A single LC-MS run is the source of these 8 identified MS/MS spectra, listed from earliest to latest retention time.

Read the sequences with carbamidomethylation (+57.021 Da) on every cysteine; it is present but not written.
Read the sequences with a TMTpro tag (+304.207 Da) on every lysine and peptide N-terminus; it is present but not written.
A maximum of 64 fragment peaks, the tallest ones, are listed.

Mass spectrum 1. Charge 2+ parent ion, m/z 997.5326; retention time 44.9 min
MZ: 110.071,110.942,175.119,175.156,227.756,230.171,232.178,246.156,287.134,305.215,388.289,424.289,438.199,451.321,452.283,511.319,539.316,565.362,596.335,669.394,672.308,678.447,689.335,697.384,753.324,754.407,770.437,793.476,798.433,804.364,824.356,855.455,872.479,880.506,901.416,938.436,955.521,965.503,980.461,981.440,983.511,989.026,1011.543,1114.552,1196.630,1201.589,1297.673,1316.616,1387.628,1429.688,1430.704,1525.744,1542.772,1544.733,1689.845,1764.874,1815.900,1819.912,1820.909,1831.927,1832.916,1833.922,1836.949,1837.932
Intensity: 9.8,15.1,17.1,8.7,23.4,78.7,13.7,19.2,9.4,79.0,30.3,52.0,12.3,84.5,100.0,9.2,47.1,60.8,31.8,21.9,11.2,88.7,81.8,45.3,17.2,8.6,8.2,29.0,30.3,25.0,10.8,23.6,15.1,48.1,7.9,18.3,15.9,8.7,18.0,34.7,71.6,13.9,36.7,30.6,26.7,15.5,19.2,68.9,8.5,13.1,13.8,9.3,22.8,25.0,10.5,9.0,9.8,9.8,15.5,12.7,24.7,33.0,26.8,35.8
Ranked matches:
- FSGTTGQMSDLNK: 0.99
What each peak is:
452.283  b_1
678.447  y_3
451.321  y_1
305.215  cleaved tag
983.511  b_7
1316.616  b_10
565.362  y_2
424.289  a_1
880.506  y_5
539.316  b_2
697.384  b_4
1011.543  y_6
596.335  b_3
1114.552  b_8
798.433  b_5
793.476  y_4
1196.630  y_8
855.455  b_6
1542.772  y_12
1297.673  y_9
955.521  a_7
1201.589  b_9
989.026  precursor-NH3++
1429.688  b_11
287.134  internal TGQ
1525.744  b_12-H2O
511.319  a_2
965.503  b_7-H2O
770.437  a_5

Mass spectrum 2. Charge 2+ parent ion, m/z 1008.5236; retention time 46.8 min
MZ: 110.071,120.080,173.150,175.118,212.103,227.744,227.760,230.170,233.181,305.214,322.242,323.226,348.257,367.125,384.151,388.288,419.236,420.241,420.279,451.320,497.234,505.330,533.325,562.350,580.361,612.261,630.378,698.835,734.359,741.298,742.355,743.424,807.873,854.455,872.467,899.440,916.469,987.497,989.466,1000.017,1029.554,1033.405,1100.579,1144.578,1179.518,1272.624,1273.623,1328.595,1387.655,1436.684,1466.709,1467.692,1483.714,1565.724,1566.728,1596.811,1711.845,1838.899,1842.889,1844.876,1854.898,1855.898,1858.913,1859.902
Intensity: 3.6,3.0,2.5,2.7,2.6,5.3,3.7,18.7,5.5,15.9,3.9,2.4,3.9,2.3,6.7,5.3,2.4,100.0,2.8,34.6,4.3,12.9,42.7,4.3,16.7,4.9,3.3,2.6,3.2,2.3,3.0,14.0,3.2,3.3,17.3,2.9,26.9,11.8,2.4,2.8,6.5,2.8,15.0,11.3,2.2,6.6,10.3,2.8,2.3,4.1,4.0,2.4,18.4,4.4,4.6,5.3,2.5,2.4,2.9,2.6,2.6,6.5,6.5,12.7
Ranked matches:
- DLPNGDIDEYEK: 0.99
What each peak is:
420.241  b_1
533.325  b_2
451.320  y_1
916.469  b_6
1483.714  y_10
872.467  y_4
580.361  y_2
305.214  cleaved tag
1100.579  y_6
743.424  y_3
505.330  a_2
987.497  y_5
1144.578  b_8
1273.623  b_9
384.151  internal PNGD
1272.624  y_8
1029.554  b_7
1596.811  y_11
612.261  internal PNGDID
1566.728  b_11 13C
1565.724  b_11
497.234  internal PNGDI
562.350  y_2-H2O
1436.684  b_10
630.378  b_3
854.455  y_4-H2O
899.440  b_6-NH3
1000.017  precursor-NH3++
212.103  internal PN

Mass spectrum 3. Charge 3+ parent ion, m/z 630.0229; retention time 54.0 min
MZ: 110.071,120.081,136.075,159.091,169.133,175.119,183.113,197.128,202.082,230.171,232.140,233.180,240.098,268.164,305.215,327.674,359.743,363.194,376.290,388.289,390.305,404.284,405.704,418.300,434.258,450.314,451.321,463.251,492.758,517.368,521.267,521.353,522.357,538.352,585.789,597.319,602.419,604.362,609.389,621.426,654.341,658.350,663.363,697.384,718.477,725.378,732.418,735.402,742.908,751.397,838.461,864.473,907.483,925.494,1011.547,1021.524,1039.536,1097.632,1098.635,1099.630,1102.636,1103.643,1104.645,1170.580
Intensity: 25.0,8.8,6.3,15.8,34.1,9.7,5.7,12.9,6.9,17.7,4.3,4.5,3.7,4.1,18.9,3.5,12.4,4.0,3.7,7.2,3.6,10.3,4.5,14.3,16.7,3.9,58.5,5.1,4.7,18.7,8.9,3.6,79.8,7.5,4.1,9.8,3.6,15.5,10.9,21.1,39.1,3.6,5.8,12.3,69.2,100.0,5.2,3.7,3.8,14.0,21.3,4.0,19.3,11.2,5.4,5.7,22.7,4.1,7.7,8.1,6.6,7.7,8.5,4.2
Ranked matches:
- EYGALSNMPVAK: 0.99
What each peak is:
725.378  b_4
522.357  y_2
718.477  y_4
451.321  y_1
654.341  b_3
169.133  internal PV-CO
1039.536  b_7
838.461  b_5
621.426  y_3
907.483  b_6-H2O
305.215  cleaved tag
434.258  b_1
197.128  internal PV
359.743  y_4++
697.384  a_4
925.494  b_6
597.319  b_2
202.082  internal SN
136.075  immonium Y
1021.524  b_7-H2O
1011.547  a_7
1170.580  b_8
268.164  internal PVA

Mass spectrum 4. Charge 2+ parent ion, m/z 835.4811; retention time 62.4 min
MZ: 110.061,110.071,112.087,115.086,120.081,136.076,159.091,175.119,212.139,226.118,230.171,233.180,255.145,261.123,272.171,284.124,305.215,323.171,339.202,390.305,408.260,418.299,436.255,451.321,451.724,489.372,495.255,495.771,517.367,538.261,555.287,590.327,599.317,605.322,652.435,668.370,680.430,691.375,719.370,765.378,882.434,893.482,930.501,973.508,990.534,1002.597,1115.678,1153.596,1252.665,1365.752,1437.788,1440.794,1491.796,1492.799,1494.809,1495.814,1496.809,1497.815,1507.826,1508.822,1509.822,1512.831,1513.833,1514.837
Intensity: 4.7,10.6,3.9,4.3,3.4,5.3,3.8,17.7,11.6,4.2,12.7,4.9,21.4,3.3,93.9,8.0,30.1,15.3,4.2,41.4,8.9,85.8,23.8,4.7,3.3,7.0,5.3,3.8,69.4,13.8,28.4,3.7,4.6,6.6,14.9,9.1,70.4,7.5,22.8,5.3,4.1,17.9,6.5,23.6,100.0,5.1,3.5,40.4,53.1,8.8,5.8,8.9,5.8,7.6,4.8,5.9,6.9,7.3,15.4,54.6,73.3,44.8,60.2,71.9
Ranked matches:
- IVYPPQLPGEPR: 0.99
What each peak is:
990.534  y_9
272.171  y_2
418.299  b_1
680.430  b_3
517.367  b_2
1252.665  y_11
390.305  a_1
1153.596  y_10
305.215  cleaved tag
555.287  y_5
436.255  internal PPQL
973.508  y_9-NH3
255.145  y_2-NH3
893.482  y_8
175.119  y_1
323.171  internal PPQ
652.435  a_3
538.261  y_5-NH3
668.370  y_6
284.124  internal PGE
489.372  a_2
136.076  immonium Y
1002.597  b_6
339.202  internal PQL
226.118  internal PQ
112.087  immonium R-NH3
495.771  y_9++
590.327  internal PPQLPG
1115.678  b_7
261.123  internal YP

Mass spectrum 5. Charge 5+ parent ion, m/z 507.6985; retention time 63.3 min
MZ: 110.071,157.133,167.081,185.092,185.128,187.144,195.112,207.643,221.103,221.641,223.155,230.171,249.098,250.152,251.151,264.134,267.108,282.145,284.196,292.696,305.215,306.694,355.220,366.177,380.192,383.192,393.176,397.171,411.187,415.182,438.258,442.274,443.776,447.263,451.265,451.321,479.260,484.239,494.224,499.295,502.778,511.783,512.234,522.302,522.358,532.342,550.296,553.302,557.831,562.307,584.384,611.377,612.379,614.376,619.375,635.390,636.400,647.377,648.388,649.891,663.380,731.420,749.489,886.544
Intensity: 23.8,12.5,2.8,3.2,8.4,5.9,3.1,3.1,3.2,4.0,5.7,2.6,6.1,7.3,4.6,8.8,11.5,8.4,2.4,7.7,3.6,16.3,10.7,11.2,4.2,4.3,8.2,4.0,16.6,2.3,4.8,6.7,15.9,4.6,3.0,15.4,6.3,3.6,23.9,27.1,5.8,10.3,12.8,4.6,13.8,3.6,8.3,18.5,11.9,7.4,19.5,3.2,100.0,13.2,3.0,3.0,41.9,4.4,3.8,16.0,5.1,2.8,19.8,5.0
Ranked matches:
- HGLPPSETIAIVEHINAK: 0.99
What each peak is:
612.379  b_3
636.400  y_3
499.295  b_2
110.071  immonium H
749.489  y_4
584.384  a_3
553.302  b_8-H2O++
411.187  internal PPSE
306.694  b_3++
649.891  y_9++
443.776  y_5++
451.321  y_1
522.358  y_2
614.376  y_8++
512.234  internal PPSET
157.133  internal IA-CO
557.831  y_7++
267.108  internal EH
366.177  internal VEH
355.220  b_4++
511.783  b_7++
264.134  internal PPS-H2O
282.145  internal PPS
185.128  internal IA
562.307  b_8++
250.152  b_2++
442.274  b_1
479.260  internal IVEH
249.098  internal EH-H2O
502.778  b_7-H2O++
223.155  internal HI-CO
886.544  y_5
438.258  b_6-H2O++
251.151  internal HI
447.263  b_6++
380.192  internal EHI
221.641  b_1++
305.215  cleaved tag
185.092  internal PS
195.112  internal PP
619.375  y_3-NH3
167.081  internal PS-H2O
284.196  internal AIV
415.182  internal PSET

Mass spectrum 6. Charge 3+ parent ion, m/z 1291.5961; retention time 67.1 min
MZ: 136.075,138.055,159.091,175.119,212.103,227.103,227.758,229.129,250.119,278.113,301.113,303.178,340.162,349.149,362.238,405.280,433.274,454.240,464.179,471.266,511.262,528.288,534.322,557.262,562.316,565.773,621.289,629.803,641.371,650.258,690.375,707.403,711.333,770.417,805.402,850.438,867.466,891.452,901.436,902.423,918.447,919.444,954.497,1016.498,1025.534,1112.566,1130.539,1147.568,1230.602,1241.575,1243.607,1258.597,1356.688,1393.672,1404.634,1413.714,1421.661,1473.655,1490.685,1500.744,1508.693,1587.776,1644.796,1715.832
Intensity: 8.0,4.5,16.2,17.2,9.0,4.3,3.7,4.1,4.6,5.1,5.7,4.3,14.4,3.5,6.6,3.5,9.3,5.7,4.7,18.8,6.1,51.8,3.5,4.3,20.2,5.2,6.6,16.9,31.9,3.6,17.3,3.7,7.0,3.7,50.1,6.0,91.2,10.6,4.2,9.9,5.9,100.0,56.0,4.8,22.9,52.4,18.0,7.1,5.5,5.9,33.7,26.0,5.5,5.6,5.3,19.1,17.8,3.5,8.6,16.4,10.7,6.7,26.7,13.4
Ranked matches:
- GAEQDNPNQYSWGENYAGSSGLMSASPELGPAQR: 0.99
What each peak is:
919.444  b_6
867.466  y_8
954.497  y_9
1112.566  y_11
528.288  y_5
805.402  b_5
1243.607  y_12
641.371  y_6
1644.796  y_17
1258.597  b_9
1025.534  y_10
562.316  b_3
1413.714  y_14
471.266  y_4
1130.539  b_8
1421.661  b_10
690.375  b_4
175.119  y_1
1500.744  y_15
159.091  immonium W
340.162  internal PNQ
1715.832  y_18
1508.693  b_11
891.452  a_6
902.423  b_6-NH3
433.274  b_2
212.103  internal NP
1490.685  b_11-H2O
136.075  immonium Y
1587.776  y_16
362.238  b_1
511.262  y_5-NH3
850.438  y_8-NH3
1241.575  b_9-NH3
301.113  internal GEN
454.240  y_4-NH3
1393.672  a_10
1230.602  a_9
1356.688  y_13
1404.634  b_10-NH3
278.113  internal NY
1016.498  b_7
464.179  internal GENY
250.119  internal NY-CO
303.178  y_2
227.103  internal PE
901.436  b_6-H2O
770.417  y_7
349.149  internal NYA
534.322  a_3
405.280  a_2

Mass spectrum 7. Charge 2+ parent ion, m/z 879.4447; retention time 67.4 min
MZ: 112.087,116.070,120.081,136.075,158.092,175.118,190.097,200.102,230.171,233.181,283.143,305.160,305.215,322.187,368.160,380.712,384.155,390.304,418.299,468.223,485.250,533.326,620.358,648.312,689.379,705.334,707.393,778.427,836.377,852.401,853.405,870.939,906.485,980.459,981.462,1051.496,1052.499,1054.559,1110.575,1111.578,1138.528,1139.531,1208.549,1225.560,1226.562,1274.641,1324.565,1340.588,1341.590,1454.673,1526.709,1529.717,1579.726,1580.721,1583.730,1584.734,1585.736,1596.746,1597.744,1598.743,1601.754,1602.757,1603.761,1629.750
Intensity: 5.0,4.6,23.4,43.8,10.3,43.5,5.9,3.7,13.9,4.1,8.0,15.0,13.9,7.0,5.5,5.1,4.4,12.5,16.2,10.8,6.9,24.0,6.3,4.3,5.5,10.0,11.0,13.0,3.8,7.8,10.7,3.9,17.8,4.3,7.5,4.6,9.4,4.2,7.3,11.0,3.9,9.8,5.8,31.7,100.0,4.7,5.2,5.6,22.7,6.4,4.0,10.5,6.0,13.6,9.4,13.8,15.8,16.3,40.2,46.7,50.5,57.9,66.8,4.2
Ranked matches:
- LDSSAQFGYYFR: 0.99
What each peak is:
136.075  immonium Y
175.118  y_1
1225.560  y_10
533.326  b_2
120.081  immonium F
906.485  b_6
418.299  b_1
305.160  y_2-NH3
305.215  cleaved tag
778.427  b_5
390.304  a_1
707.393  b_4
468.223  y_3-NH3
158.092  y_1-NH3
705.334  y_5
852.401  y_6
1110.575  b_8
322.187  y_2
485.250  y_3
620.358  b_3
1340.588  y_11
368.160  internal FGY
689.379  b_4-H2O
112.087  immonium R-NH3
1051.496  y_8
384.155  internal GYY
980.459  y_7
648.312  y_4
1138.528  y_9

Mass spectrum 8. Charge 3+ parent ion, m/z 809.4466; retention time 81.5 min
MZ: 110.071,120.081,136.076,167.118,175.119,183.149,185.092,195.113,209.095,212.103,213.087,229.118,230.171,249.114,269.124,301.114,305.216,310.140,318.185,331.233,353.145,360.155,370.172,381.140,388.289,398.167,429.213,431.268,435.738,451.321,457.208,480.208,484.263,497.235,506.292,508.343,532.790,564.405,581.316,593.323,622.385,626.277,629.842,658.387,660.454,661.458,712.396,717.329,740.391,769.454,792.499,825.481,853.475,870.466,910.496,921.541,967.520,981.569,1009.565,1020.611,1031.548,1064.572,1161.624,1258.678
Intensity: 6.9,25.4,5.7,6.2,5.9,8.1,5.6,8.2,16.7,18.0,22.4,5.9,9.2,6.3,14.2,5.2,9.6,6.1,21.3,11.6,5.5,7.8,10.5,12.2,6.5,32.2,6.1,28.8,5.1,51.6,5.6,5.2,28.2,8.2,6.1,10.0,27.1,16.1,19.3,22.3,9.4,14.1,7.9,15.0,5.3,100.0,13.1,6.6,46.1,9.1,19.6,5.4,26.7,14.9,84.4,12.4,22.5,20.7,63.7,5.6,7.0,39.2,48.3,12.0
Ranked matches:
- SNSFIGVPNGEVEMPLK: 0.99
What each peak is:
661.458  y_3
910.496  b_6
1009.565  b_7
451.321  y_1
740.391  b_4
398.167  internal PNGE
853.475  b_5
120.081  immonium F
593.323  b_3
318.185  internal FIG
981.569  a_7
792.499  y_4
212.103  internal PN
564.405  y_2
269.124  internal PNG
626.277  internal PNGEVE
712.396  a_4
921.541  y_5
331.233  y_3++
305.216  cleaved tag
497.235  internal PNGEV
506.292  b_2
229.118  internal EV
1020.611  y_6
825.481  a_5
301.114  internal NGE

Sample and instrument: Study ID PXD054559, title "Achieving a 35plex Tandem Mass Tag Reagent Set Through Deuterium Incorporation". The sample was prepared from Homo sapiens. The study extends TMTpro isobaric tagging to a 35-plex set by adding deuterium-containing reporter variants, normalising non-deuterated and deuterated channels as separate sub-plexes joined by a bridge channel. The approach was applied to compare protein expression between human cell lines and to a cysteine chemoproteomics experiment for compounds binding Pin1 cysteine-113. Sample conditions: material: cells. Enzyme: trypsin. Fragmentation = HCD.